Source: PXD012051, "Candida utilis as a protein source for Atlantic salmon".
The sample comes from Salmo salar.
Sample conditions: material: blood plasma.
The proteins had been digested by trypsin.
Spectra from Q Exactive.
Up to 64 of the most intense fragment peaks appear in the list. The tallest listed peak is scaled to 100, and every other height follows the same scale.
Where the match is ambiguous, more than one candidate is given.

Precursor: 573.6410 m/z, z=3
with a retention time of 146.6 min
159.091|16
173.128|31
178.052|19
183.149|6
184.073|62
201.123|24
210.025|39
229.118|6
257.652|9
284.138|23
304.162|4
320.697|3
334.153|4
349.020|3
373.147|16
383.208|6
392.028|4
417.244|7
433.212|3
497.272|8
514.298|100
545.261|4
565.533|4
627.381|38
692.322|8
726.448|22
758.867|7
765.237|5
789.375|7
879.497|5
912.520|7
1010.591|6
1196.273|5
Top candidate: AGTFFWPWVIPLER
Probability correct: 90%
Calculated monoisotopic mass: 1717.8980 Da
Error: +1.8 ppm
Explained intensity: 50%
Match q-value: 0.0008
Order taken from the database: A1-P7, E13-R14
Fragment matches:
304.162: y2
417.244: y3
514.298: y4
257.652: y4(2+)
627.381: y5
726.448: y6
912.520: y7
497.272: y4-NH3
692.322: b6-H2O
789.375: b7-H2O
284.138: internal WP
334.153: internal FW
383.208: internal PWV
159.091: imm W